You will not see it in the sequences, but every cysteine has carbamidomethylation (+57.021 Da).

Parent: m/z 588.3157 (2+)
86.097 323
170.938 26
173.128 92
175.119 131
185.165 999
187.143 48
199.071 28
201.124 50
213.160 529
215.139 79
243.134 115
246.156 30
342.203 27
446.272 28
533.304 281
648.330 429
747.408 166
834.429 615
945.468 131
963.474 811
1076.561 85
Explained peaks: y1 (175.119), y2 (246.156), y4 (446.272), y5 (533.304), y6 (648.330), y8 (834.429), y9 (963.474), y10 (1076.561), b2 (213.160), b3 (342.203), y9-H2O (945.468), a2 (185.165), int. SI-CO (173.128), int. SI (201.124), int. LE-CO (215.139), int. LE (243.134), immonium L/I (86.097)
Best match: VLESVDSSIAR (99%)
Mods: none; Molecular formula: C49H86N14O19; Matched intensity: 95%; Backbone bonds with an ion: 8 of 10; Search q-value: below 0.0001; Precursor neutral mass: 1174.617 Da; Residues the ladder does not order: S4-V5, S8-I9

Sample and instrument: Sample organism: Microbacterium sp. Experimental condition: strain: Viu2A. Peptides were produced with trypsin as the protease. Spectrometer: Q Exactive HF.